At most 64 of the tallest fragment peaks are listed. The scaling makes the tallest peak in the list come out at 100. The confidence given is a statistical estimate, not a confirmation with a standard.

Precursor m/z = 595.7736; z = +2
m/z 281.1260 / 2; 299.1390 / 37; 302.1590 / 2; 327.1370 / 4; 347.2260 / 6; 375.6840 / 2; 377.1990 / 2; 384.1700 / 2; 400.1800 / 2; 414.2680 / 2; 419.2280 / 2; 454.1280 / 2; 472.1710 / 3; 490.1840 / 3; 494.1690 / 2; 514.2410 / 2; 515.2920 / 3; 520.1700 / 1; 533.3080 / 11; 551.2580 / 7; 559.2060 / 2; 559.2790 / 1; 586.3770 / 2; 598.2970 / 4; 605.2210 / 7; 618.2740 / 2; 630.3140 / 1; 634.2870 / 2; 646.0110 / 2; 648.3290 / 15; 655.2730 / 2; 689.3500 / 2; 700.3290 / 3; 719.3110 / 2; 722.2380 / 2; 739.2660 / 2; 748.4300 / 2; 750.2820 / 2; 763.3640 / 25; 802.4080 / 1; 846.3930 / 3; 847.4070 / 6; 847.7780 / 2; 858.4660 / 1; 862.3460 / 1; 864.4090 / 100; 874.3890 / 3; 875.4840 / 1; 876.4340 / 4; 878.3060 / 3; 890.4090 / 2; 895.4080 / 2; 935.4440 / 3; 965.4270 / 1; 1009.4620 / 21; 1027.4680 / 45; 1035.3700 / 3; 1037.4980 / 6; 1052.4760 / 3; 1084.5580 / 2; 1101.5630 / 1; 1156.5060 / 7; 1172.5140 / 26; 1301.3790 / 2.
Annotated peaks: 347.2260 y3 | 533.3080 y4 | 648.3290 y5 | 763.3640 y6 | 864.4090 y7 | 1027.4680 y8 | 514.2410 y8 2+ | 327.1370 b2 | 515.2920 y4-H2O | 630.3140 y5-H2O | 846.3930 y7-H2O | 1009.4620 y8-H2O | 299.1390 a2 | 400.1800 a3
Peptide call: YYTDDWSLK, 99%
Modifications: none
Formula: C56H75N11O18
Precursor mass error: +2.9 ppm
Intensity explained: 65%
Backbone bonds with an ion: 6 of 8
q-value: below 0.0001
Source protein: DUF3570 domain-containing protein (BKM63_16685, A0A1J7BP85)
Residues: 280-288
Protein's organism: Flavobacterium johnsoniae
Order not fixed by the main ion series: S7-K9

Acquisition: organism=Flavobacterium johnsoniae. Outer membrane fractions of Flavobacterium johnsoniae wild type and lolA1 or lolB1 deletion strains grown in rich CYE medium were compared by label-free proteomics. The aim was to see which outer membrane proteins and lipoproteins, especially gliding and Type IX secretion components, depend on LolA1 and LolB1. Cleaved with trypsin. Analysis was carried out on timsTOF Pro.